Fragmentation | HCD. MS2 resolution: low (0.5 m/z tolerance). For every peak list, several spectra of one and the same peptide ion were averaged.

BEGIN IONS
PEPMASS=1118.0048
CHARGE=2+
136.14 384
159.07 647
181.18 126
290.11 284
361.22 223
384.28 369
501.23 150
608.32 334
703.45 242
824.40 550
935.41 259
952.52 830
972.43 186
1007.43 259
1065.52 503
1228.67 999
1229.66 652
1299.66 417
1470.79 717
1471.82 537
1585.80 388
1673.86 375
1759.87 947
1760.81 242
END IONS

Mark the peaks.
y(4) = 608.32, y(6) +ES = 824.40, y(7) +Q = 952.52, y(8) +L = 1065.52, y(9) +Y = 1228.67, y(10) +A = 1299.66, y(12) +GN = 1470.79, y(13) +D = 1585.80, y(15) +SS = 1759.87, b(11) = 1007.43, y(7)-NH3 = 935.41, immonium Y = 136.14, y(9) iso1 = 1229.66, y(12) iso1 = 1471.82, y(15) iso1 = 1760.81

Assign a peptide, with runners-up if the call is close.
- SAM(ox)GISSDGNAYLQESQFWK, very strong

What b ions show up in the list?
b11.

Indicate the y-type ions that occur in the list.
y4, y6, y7, y8, y9, y10, y12, y13 and y15.